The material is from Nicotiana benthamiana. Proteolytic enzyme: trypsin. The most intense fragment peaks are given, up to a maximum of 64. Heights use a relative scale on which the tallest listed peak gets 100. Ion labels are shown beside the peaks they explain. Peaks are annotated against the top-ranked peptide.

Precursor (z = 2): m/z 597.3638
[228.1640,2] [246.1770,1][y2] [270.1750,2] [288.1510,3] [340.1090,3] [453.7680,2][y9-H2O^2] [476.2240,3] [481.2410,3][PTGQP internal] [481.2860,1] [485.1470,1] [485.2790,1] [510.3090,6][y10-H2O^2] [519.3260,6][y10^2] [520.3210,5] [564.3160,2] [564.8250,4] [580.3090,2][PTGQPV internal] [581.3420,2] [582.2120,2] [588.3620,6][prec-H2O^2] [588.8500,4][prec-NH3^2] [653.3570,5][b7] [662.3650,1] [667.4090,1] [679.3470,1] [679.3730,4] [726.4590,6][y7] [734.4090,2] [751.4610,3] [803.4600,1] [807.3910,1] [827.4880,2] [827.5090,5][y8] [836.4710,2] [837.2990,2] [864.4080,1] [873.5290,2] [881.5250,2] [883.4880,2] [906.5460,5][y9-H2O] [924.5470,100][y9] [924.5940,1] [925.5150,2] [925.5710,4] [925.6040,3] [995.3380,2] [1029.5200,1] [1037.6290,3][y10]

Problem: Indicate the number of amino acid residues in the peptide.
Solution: The peptide has 12 residues.

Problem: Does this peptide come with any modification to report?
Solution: No reportable modification.

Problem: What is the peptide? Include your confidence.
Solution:
1. GVLPTGQPVVVK, probability 0.99

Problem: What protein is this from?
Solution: 60S ribosomal protein L27a-3-like (LOC104211183, A0A1U7UWD7, Nicotiana sylvestris), residues 114 to 125 (not unique: other genes encoding it, 1).